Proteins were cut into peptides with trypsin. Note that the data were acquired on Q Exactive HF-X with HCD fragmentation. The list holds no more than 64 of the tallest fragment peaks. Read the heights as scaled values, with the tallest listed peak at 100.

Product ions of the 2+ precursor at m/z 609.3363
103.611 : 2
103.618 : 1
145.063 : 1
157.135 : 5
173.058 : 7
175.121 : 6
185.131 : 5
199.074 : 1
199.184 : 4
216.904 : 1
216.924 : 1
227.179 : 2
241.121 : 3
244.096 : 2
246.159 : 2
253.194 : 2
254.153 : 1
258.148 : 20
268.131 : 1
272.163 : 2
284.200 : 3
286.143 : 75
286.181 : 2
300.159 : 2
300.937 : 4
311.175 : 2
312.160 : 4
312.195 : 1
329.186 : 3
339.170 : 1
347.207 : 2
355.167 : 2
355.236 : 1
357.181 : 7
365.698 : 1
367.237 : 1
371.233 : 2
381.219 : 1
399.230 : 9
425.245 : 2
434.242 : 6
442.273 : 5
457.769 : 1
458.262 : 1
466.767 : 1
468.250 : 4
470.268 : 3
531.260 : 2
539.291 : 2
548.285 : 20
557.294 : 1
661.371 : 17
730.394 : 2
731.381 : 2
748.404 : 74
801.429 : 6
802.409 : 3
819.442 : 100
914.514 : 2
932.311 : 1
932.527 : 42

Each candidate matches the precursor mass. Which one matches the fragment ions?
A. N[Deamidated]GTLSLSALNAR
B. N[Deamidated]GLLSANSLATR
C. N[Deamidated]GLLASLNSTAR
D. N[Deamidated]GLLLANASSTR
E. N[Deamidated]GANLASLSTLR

Answer: C

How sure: confident, 99%
Assignments: 175.121 -> y1+ | 246.159 -> y2+ | 347.207 -> y3+ | 434.242 -> y4+ | 548.285 -> y5+ | 661.371 -> y6+ | 748.404 -> y7+ | 819.442 -> y8+ | 932.527 -> y9+ | 466.767 -> y9++ | 173.058 -> b2+ | 286.143 -> b3+ | 399.230 -> b4+ | 470.268 -> b5+ | 557.294 -> b6+ | 531.260 -> y5-NH3+ | 730.394 -> y7-H2O+ | 731.381 -> y7-NH3+ | 365.698 -> y7-H2O++ | 801.429 -> y8-H2O+ | 802.409 -> y8-NH3+ | 914.514 -> y9-H2O+ | 268.131 -> b3-H2O+ | 381.219 -> b4-H2O+ | 539.291 -> b6-H2O+ | 145.063 -> a2+ | 258.148 -> a3+ | 371.233 -> a4+ | 442.273 -> a5+ | 157.135 -> int. LA-CO | 185.131 -> int. LA | 199.184 -> int. LL-CO | 227.179 -> int. LL | 254.153 -> int. LAS-H2O | 272.163 -> int. LAS | 284.200 -> int. GLL | 355.236 -> int. GLLA